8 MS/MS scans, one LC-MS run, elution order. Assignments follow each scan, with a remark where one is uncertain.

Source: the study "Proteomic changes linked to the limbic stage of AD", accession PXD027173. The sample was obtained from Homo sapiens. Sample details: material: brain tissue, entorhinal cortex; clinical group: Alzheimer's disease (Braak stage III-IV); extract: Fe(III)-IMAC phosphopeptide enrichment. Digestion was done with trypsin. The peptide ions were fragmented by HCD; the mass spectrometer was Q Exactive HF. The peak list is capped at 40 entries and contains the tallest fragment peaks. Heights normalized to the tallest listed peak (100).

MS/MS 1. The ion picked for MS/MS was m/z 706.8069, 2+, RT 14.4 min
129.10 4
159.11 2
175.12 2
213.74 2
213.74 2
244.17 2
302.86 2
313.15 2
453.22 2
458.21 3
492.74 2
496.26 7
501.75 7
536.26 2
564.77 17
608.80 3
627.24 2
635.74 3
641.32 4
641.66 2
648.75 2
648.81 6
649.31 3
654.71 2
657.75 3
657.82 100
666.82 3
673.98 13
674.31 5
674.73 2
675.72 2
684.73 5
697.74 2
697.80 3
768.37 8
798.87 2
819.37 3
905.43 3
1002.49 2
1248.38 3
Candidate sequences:
- SVGS[Phospho]PHGSQPHSR 99%
Modifications: phosphorylation on S4
Monoisotopic mass: 1411.5994 Da
Precursor error: -0.1 ppm
Cleavages seen: 5 of 12
Order not fixed by the main ion series: S1-S4, G7-Q9, P10-S12
Annotation:
| m/z | ion |
|---|---|
| 159.11 | a2 |
| 175.12 | y1 |
| 313.15 | b4-H3PO4 |
| 453.22 | y8^2 |
| 492.74 | y9-H2O^2 |
| 496.26 | y4 |
| 501.75 | y9^2 |
| 536.26 | y10-H3PO4^2 |
| 564.77 | y11-H3PO4^2 |
| 657.82 | prec-H3PO4^2 |
| 697.80 | prec-H2O^2 |
| 768.37 | y7 |
| 819.37 | b9-H3PO4 |
| 905.43 | y8 |
| 1002.49 | y9 |

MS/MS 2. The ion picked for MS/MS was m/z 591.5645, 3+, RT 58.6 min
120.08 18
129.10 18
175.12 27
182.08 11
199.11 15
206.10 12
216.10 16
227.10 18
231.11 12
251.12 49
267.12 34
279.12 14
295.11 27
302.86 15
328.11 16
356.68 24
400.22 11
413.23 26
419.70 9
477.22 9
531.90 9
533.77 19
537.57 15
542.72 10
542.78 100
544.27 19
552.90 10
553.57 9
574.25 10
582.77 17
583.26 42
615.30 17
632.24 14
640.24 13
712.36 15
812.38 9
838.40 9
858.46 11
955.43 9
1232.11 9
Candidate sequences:
- M[Oxidation]FTNPDNGS[Phospho]PAMTHR isolated at M+1 65%
- other 35%
Annotation:
| m/z | ion |
|---|---|
| 120.08 | imm F |
| 175.12 | y1 |
| 231.11 | b2-CH4SO |
| 267.12 | a2 |
| 295.11 | b2 |
| 356.68 | y6^2 |
| 413.23 | y3 |
| 419.70 | y8-H3PO4^2 |
| 544.27 | y4 |
| 582.77 | y11-H3PO4^2 |
| 615.30 | y5 |
| 712.36 | y6 |
| 838.40 | y8-H3PO4 |

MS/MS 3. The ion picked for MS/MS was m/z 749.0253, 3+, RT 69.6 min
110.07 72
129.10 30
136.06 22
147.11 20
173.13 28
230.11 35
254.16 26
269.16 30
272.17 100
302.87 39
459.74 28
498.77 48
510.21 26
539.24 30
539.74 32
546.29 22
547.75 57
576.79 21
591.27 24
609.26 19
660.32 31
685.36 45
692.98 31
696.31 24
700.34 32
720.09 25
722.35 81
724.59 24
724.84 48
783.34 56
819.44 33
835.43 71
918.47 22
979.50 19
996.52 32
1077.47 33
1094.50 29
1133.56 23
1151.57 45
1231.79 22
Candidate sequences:
- VDHGAEIITQ[Deamidated]SPGRSSVAS[Phospho]PR 60%
- VDHGAEIITQSPGRSSVAS[Phospho]PR isolated at M+1 30%
Either deamidation, or the instrument picked a heavier isotope.
Annotation (top candidate):
| m/z | ion |
|---|---|
| 110.07 | imm H |
| 254.16 | y2-H2O |
| 272.17 | y2 |
| 459.74 | b9-H2O^2 |
| 510.21 | y4 |
| 591.27 | y5-H2O |
| 609.26 | b6 |
| 685.36 | y7-H3PO4 |
| 696.31 | y6 |
| 722.35 | b7 |
| 783.34 | y7 |
| 835.43 | b8 |
| 918.47 | b9-H2O |

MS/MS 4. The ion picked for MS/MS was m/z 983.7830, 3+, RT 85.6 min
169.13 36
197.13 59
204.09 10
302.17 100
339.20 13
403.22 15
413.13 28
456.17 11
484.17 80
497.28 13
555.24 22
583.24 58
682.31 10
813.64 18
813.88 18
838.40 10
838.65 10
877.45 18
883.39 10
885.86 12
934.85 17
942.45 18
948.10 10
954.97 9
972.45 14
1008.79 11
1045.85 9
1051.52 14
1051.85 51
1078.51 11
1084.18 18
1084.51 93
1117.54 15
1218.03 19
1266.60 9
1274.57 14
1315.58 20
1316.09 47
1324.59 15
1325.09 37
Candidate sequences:
- NIEKPSGTDPAGRDS[Phospho]PIQSC[Carbamidomethyl]QDLTPVS 55%
- other 45%
Annotation:
| m/z | ion |
|---|---|
| 302.17 | y3 |
| 339.20 | int. PIQ |
| 403.22 | y4 |
| 555.24 | int. PSGTDP |
| 942.45 | b9 |
| 972.45 | b18^2 |
| 1315.58 | b24-H2O^2 |
| 1316.09 | b24-NH3^2 |
| 1324.59 | b24^2 |
| 1325.09 | b24^2 M+1 |

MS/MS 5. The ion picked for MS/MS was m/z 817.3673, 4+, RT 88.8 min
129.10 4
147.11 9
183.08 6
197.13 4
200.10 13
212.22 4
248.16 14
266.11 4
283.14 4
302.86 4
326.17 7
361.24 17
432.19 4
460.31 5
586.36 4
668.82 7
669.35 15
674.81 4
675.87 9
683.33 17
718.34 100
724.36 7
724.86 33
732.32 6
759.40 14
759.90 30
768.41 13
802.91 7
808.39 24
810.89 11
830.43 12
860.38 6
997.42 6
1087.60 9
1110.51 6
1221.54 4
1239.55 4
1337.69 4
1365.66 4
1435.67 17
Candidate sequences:
- AATQSHSISSSSFGAEPSAPGGGGS[Phospho]PGAC[Carbamidomethyl]PALGTK 60%
- other 40%
Annotation:
| m/z | ion |
|---|---|
| 129.10 | y1-H2O |
| 147.11 | y1 |
| 248.16 | y2 |
| 586.36 | y6 |
| 674.81 | b14^2 |
| 683.33 | y16-H3PO4^2 |
| 732.32 | y16^2 |
| 810.89 | y19-H3PO4^2 |
| 1365.66 | y16-H3PO4 |

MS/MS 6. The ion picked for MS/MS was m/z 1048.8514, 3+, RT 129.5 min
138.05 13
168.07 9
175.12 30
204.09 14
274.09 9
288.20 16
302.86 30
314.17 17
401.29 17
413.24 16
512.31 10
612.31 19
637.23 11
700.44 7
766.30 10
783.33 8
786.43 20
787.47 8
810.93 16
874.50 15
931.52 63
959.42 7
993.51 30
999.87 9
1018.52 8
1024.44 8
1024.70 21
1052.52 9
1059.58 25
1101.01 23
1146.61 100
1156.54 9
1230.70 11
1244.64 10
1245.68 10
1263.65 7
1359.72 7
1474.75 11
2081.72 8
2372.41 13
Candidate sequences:
- NLVHGPPAPPQVGADGLYSS[Phospho]LPNGLGGPPER isolated at M+1 30%
- NLVHGPPAPPQVGADGLY[Phospho]SSLPNGLGGPPER isolated at M+1 20%
- NLVHGPPAPPQVGADGLYS[Phospho]SLPNGLGGPPER isolated at M+1 10%
- other 40%
Localization is not certain.
Annotation (top candidate):
| m/z | ion |
|---|---|
| 175.12 | y1 |
| 612.31 | y6 |
| 786.43 | b8 |
| 810.93 | b17^2 |
| 993.51 | y10 |

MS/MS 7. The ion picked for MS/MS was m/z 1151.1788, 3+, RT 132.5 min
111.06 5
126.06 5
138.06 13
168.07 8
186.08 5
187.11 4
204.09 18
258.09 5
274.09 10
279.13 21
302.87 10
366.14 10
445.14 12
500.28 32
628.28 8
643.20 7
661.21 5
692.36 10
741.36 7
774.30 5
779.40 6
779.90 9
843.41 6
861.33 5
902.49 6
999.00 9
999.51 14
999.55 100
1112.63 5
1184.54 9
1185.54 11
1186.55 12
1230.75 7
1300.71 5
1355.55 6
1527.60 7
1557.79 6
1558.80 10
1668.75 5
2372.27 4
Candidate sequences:
- IS[Phospho]PC[Carbamidomethyl]STLTSSTAS[Phospho]PPASSPC[Carbamidomethyl]STLPPISTNATAK isolated at M+2 25%
- ISPC[Carbamidomethyl]STLTS[Phospho]STAS[Phospho]PPASSPC[Carbamidomethyl]STLPPISTNATAK isolated at M+2 5%
- ISPC[Carbamidomethyl]S[Phospho]TLTSSTAS[Phospho]PPASSPC[Carbamidomethyl]STLPPISTNATAK isolated at M+2 5%
- IS[Phospho]PC[Carbamidomethyl]STLTS[Phospho]STASPPASSPC[Carbamidomethyl]STLPPISTNATAK isolated at M+2 5%
- other 60%
Localization is not certain.
Annotation (top candidate):
| m/z | ion |
|---|---|
| 187.11 | y4-NH3^2 |
| 258.09 | int. PC[Carbamidomethyl] |
| 500.28 | y10^2 |
| 628.28 | b6-H3PO4 |
| 692.36 | y7 |
| 741.36 | b7-H3PO4 |
| 779.40 | y15^2 |
| 779.90 | y15^2 M+1 |
| 902.49 | y9 |
| 999.00 | y20^2 |
| 999.51 | y20^2 M+1 |
| 999.55 | y10 |
| 1112.63 | y11 |
| 1300.71 | y13 |
| 1355.55 | b13-H3PO4 |
| 1557.79 | y15 |
| 1558.80 | y15 M+1 |

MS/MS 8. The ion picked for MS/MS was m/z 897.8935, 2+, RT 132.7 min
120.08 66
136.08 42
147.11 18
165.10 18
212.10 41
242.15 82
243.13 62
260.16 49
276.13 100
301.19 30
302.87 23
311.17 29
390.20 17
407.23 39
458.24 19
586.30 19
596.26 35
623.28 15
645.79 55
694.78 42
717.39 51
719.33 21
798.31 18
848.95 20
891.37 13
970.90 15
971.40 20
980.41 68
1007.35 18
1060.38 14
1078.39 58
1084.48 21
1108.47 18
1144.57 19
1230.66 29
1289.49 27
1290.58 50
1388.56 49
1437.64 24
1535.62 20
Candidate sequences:
- S[Phospho]LPSHM[Oxidation]EEAPNVFQL 45%
- SLPS[Phospho]HM[Oxidation]EEAPNVFQL 45%
Localization is not certain.
Annotation (top candidate):
| m/z | ion |
|---|---|
| 120.08 | imm F |
| 212.10 | int. PN |
| 242.15 | y2-H2O |
| 243.13 | y2-NH3 |
| 260.16 | y2 |
| 276.13 | int. FQ |
| 311.17 | int. PNV |
| 390.20 | y3-NH3 |
| 407.23 | y3 |
| 458.24 | int. PNVF |
| 586.30 | int. PNVFQ |
| 596.26 | b11-H3PO4^2 |
| 645.79 | b12-H3PO4^2 |
| 694.78 | b12^2 |
| 717.39 | y6 |
| 719.33 | b13-H3PO4^2 |
| 980.41 | b9-H3PO4 |
| 1007.35 | b8 |
| 1060.38 | b9-H2O |
| 1078.39 | b9 |
| 1289.49 | b11 |
| 1290.58 | b12-H3PO4 |
| 1388.56 | b12 |
| 1437.64 | b13-H3PO4 |
| 1535.62 | b13 |